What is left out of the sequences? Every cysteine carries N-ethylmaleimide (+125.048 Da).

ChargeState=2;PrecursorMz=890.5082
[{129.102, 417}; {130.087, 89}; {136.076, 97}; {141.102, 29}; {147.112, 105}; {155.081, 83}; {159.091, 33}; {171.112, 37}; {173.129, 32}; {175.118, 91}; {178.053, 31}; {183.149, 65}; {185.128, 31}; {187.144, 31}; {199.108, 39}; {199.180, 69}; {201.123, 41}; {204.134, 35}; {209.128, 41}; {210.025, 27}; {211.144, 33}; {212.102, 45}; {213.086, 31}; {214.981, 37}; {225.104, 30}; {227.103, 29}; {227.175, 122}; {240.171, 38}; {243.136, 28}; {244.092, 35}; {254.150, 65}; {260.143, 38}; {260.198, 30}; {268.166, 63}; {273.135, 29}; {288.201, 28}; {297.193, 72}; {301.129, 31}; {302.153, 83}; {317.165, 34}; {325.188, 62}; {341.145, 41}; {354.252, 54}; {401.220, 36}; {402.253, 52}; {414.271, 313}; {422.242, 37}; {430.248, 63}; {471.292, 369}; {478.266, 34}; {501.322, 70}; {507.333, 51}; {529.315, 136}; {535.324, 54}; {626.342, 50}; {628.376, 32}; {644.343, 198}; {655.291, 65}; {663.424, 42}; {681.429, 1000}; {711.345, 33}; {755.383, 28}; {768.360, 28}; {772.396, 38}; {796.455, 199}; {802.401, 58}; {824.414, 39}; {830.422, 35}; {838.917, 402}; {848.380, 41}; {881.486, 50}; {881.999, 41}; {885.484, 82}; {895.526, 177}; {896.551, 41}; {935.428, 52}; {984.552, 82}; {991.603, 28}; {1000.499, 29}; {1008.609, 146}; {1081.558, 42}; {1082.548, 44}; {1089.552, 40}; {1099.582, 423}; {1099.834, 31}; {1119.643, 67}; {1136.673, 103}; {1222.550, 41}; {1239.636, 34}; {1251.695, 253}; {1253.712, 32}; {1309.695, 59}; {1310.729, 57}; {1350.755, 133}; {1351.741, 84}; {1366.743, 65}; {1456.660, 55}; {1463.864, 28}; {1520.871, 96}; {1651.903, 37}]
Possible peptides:
- KMGLVDQLVDPLGPGIK (confidence 0.99)
Mods: none; Elemental formula: C80H138N20O23S; Calculated mass: 1778.9964 Da; Explained intensity: 68%; Bonds covered: 14 of 16; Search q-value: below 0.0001; Organism: Rattus norvegicus; Residues the ladder does not order: P11-L12, P14-G15
Assignments: 147.11 y1, 260.20 y2, 414.27 y4, 471.29 y5, 681.43 y7, 796.46 y8, 895.53 y9, 1008.61 y10, 1136.67 y11, 1251.70 y12, 626.34 y12^2+, 1350.76 y13, 1463.86 y14, 1520.87 y15, 1651.90 y16, 260.14 b2, 317.17 b3, 430.25 b4, 529.32 b5, 644.34 b6, 772.40 b7, 885.48 b8, 984.55 b9, 1099.58 b10, 1366.74 b13, 129.10 y1-H2O, 130.09 y1-NH3, 1119.64 y11-NH3, 755.38 b7-NH3, 1081.56 b10-H2O, 1082.55 b10-NH3, 402.25 a4, 501.32 a5, 882.00 prec-NH3^2+, 155.08 GP internal, 171.11 GL internal, 183.15 PL-CO internal, 211.14 PL internal, 212.10 GPG internal, 213.09 DP internal, 244.09 DQ internal, 268.17 PLG internal, 302.15 MGL internal, 325.19 LGPG internal, 401.22 MGLV internal, 422.24 PLGPG internal, 535.32 PLGPGI internal

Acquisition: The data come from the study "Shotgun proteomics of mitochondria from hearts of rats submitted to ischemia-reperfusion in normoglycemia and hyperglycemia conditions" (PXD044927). Biological source: Rattus norvegicus. Recorded for this sample: material: cardiac mitochondria; treatment: ex vivo ischemia-reperfusion; medium: hyperglycemic Krebs-Henseleit buffer. Proteins were cut into peptides with trypsin. Acquisition instrument: Q Exactive HF.